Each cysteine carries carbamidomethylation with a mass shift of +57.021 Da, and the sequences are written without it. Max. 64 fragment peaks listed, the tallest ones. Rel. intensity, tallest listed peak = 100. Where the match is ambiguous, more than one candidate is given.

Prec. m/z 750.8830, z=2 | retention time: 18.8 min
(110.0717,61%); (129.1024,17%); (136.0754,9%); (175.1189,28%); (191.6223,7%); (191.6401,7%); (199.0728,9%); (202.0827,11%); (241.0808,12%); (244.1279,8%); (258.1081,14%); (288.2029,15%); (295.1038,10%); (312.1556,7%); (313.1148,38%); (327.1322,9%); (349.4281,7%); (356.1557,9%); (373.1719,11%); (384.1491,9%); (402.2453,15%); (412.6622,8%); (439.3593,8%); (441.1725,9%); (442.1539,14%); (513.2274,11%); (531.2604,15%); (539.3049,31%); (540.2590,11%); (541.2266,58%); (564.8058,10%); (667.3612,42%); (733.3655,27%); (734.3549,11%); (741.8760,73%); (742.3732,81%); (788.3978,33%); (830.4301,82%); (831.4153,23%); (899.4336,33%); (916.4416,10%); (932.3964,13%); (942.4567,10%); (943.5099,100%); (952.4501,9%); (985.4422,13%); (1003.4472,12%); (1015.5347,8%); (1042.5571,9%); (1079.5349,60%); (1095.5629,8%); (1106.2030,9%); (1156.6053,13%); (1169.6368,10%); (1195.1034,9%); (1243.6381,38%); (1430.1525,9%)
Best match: QESNVLYQHNLR
Confidence in the match: 99%
Formula: C64H101N21O21
Calculated monoisotopic mass: 1499.7481 Da
Precursor error: +2.2 ppm
From protein: Signal transducer and activator of transcription 3 (STAT3, P40763)
Neutral mass: 1499.751 Da
Stretches of unproven order: Q1-E2, S3-V5
Annotation: Imm-H (110.07), Imm-Y (136.08), y1 (175.12), internal-SN (202.08), b2-NH3 (241.08), b2 (258.11), y2 (288.20), b3-H2O (327.13), y3 (402.25), b4-H2O (441.17), b4-NH3 (442.15), y4 (539.30), b5-NH3 (541.23), y5 (667.36), precursor-H2O 2+ (741.88), precursor-NH3 2+ (742.37), y6 (830.43), y7 (943.51)

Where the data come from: Organism(s): Homo sapiens. Fragmentation = HCD.